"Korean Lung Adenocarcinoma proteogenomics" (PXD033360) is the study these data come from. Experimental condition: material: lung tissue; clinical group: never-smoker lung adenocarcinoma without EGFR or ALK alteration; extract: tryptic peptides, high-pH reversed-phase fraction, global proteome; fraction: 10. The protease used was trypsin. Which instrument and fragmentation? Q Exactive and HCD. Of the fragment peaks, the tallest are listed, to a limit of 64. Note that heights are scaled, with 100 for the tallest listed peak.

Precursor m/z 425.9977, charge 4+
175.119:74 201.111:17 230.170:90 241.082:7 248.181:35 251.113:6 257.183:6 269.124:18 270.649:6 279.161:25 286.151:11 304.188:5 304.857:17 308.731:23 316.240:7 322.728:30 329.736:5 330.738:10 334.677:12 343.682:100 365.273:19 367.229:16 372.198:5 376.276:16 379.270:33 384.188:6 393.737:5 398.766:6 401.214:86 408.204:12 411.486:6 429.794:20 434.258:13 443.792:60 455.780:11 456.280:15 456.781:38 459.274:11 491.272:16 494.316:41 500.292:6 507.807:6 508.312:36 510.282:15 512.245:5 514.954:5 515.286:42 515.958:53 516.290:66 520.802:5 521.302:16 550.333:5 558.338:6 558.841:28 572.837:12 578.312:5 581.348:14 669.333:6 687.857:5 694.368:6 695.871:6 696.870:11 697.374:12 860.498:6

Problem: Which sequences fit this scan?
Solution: (tmt)-GK(tmt)LEEQ(deam)RPER (98%)

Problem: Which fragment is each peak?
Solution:
175.119 y1+
201.111 y3++
230.170 tag ion
270.649 y4-NH3++
279.161 y4++
286.151 y2-H2O+
322.728 b2++
334.677 y5-H2O++
343.682 y5++
379.270 b3++
384.188 y3-NH3+
401.214 y3+
408.204 y6++
434.258 b7+++
443.792 b4++
508.312 b5++
512.245 int(EQ(deam)RP)
572.837 b6++
669.333 y5-NH3+